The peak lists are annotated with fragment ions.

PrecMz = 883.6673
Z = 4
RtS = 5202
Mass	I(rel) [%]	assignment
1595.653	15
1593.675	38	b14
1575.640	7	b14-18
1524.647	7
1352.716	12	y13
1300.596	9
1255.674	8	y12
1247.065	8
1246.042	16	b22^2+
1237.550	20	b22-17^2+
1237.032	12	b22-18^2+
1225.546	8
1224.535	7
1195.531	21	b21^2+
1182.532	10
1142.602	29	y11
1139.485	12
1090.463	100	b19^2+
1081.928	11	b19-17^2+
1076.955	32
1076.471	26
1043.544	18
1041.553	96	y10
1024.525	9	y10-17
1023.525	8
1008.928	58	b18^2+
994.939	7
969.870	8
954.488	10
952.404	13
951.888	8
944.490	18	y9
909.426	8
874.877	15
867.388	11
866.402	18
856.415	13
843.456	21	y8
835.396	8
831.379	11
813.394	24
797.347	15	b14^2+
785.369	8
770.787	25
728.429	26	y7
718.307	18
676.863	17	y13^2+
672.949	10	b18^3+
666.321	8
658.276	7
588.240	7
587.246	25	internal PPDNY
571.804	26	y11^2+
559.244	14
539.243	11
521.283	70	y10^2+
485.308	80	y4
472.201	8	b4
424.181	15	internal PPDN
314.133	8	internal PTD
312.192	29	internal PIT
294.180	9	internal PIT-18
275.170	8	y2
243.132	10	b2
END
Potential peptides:
  LENDLFGPHDC[Carbamidomethyl]SHAPPDNYPITPTDGSVPLQK: very likely
Modifications: carbamidomethylation on C11
Monoisotopic mass: 3530.6412 Da
Error: -0.3 ppm
Share of listed intensity explained: 67%
Bond coverage: 13 of 31
Precursor neutral mass: 3530.640 Da
Stretches of unproven order: L1-E2, N3-D4, L5-A14, P15-N18, G26-V28, P29-L30, Q31-K32

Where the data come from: The sample is from Cricetulus griseus. Recorded for this sample: strain: CHO-K1 (monoclonal antibody producing); material: cells; medium: SFM-II; treatment: 37 °C (no shift). Cleavage enzyme: trypsin. Which instrument and fragmentation? Orbitrap Eclipse and HCD.